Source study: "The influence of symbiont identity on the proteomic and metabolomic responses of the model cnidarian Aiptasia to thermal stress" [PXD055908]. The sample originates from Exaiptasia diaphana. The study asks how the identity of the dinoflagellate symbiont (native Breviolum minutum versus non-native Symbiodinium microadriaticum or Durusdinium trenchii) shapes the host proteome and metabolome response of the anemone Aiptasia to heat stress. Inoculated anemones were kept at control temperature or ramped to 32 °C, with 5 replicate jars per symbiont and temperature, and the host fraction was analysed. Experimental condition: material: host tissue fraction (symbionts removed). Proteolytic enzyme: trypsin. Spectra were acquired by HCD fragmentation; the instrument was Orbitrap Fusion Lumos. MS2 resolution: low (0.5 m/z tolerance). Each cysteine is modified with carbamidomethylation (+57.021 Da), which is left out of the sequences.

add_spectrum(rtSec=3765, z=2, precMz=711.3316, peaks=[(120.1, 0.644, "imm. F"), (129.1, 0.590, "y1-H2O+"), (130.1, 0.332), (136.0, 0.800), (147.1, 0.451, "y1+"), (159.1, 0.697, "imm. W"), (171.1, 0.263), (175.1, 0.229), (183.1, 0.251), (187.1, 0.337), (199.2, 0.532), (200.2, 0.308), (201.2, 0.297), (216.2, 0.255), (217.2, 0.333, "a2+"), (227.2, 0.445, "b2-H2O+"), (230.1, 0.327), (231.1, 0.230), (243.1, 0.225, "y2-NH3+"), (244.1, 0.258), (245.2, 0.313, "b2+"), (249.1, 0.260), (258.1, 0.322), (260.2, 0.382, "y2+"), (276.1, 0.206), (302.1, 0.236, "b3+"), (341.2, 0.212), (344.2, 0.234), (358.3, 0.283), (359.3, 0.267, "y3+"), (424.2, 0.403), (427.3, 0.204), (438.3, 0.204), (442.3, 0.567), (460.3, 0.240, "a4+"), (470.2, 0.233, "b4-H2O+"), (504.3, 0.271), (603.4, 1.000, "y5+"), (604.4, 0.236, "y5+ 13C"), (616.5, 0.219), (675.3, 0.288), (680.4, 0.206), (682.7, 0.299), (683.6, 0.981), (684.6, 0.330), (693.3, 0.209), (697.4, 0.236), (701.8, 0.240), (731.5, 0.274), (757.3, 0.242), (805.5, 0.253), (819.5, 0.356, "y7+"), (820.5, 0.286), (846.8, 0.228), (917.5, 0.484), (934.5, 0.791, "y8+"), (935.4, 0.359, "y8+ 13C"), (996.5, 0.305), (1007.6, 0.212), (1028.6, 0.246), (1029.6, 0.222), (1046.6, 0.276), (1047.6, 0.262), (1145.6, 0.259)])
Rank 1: EDGWDTDPFVLK, 0.99
Molecular formula: C65H92N14O22 | Theoretical neutral mass: 1420.6511 Da | Bond coverage: 8 of 11 | Source protein: Peptidase M20 dimerisation domain-containing protein (A0A913XXN4) | Position in protein: 110-121 | Stretches of unproven order: E1-D2, T6-D7, P8-F9